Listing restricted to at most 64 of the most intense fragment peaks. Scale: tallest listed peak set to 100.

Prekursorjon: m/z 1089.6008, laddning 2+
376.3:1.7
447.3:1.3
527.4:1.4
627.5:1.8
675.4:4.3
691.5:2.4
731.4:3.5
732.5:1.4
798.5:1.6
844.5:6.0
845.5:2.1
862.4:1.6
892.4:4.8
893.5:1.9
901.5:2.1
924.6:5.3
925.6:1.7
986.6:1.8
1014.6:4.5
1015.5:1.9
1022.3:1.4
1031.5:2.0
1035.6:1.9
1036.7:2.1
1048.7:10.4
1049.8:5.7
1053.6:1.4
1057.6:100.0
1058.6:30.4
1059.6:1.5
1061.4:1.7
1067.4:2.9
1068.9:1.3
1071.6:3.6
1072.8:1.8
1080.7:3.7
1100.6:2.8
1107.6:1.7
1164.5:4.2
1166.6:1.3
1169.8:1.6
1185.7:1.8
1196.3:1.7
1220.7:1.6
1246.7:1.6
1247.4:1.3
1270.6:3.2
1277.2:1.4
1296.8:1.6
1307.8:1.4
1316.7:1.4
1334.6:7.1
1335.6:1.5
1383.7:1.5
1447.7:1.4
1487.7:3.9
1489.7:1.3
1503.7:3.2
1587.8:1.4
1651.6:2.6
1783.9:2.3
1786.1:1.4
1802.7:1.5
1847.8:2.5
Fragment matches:
447.3	y2+
691.5	y4+
731.4	b5+
732.5	b5+ isotope
844.5	b6+
845.5	b6+ isotope
862.4	y6+
901.5	b7+
924.6	y16++
1014.6	b8+
1015.5	b8+ isotope
1071.6	b9+
1072.8	b9+ isotope
1080.7	precursor-H2O++
1164.5	y9+
1185.7	b10+
1334.6	y11+
1335.6	y11+ isotope
1487.7	b13+
1847.8	y16+
Shortlist:
1. (tmt)-TPVGFIGLGNMGNPM(ox)AK(tmt), fairly confident, 95%
Modified residues: a TMT 6/10/11-plex tag on the N-terminus, oxidation on M15 and a TMT 6/10/11-plex tag on K17 | Molecular formula: C91[13C]8H162N22[15N]2O26S2 | Matched intensity: 22% | Backbone bonds with an ion: 10 of 16 | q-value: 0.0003 | Protein match: 3-hydroxyisobutyrate dehydrogenase, mitochondrial (Hibadh, Q99L13) | Protein positions: 39-55 | Species: Mus musculus | Order not fixed by the main ion series: P2-F5, G12-N13, P14-M15, A16-K17

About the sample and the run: Taxonomy: Mus musculus. The digestion used trypsin. Spectra from LTQ Orbitrap Velos, fragmentation method CID. The fragment scans are low resolution (about ±0.5 m/z).